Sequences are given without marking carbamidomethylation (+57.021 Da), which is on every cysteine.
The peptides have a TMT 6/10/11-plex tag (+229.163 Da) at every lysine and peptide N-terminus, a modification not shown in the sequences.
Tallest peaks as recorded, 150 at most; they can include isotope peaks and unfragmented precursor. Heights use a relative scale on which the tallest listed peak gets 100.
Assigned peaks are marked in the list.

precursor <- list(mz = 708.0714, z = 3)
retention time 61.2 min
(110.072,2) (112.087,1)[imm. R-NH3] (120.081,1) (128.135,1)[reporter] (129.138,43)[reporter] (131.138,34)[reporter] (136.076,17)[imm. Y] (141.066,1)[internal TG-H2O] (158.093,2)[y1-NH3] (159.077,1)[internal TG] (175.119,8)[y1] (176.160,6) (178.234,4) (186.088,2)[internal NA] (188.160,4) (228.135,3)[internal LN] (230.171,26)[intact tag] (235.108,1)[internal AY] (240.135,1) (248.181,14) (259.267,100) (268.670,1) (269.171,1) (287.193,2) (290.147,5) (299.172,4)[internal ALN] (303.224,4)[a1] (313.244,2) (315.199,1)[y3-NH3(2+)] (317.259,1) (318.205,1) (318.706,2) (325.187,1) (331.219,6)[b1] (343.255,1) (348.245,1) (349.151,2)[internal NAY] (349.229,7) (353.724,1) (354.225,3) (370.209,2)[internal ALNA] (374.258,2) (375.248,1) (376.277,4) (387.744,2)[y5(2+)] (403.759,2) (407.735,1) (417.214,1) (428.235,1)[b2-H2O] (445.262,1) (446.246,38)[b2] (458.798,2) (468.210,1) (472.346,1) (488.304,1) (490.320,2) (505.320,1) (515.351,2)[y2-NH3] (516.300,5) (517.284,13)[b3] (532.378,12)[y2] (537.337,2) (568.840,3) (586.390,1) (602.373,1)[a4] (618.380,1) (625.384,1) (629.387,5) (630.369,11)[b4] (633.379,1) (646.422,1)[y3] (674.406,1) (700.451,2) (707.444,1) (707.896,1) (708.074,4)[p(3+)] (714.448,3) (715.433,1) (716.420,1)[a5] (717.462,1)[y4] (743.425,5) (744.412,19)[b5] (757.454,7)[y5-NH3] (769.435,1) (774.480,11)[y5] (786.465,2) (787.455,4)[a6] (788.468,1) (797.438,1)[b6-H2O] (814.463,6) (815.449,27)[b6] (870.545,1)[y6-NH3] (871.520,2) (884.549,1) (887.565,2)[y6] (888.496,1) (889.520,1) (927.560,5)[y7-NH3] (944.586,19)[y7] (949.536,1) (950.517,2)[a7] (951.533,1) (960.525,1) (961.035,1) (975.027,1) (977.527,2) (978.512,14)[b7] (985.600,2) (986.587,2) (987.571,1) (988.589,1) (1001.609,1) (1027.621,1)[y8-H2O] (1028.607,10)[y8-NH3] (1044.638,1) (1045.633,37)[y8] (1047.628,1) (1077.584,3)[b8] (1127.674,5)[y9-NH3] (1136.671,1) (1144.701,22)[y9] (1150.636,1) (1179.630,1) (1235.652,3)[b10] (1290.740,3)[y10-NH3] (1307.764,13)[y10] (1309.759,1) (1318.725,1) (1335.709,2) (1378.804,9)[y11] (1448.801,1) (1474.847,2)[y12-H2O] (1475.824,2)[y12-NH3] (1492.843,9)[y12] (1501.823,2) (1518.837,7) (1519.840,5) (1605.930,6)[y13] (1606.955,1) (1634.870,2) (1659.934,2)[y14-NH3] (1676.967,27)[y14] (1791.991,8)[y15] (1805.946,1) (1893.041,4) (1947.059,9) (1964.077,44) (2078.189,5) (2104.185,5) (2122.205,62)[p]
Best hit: TN[Deamidated]ALNAYVTGIGANKR
Probability correct: 0.99
Modified residues: deamidation on N2; Precursor mass error: -1.1 ppm; Intensity explained: 63%; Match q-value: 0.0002; From protein: Uncharacterized metalloprotease YhfN (yhfN, P40769); Taxon: Bacillus subtilis; Neutral mass: 2121.192 Da; Residues whose order the peaks leave open: none

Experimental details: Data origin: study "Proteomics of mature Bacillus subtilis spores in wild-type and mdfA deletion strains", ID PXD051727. Species of origin: Bacillus subtilis PY79. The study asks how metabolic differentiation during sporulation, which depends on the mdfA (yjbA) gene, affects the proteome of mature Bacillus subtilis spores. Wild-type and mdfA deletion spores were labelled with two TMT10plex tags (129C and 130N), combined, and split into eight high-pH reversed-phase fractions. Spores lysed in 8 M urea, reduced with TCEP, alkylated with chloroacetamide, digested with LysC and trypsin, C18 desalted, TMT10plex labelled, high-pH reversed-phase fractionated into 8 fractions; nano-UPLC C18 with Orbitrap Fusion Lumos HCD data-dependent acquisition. Recorded for this sample: strain: PY79; material: mature spores; extract: high pH reversed-phase peptide fraction; fraction: 6. Digestion was done with trypsin.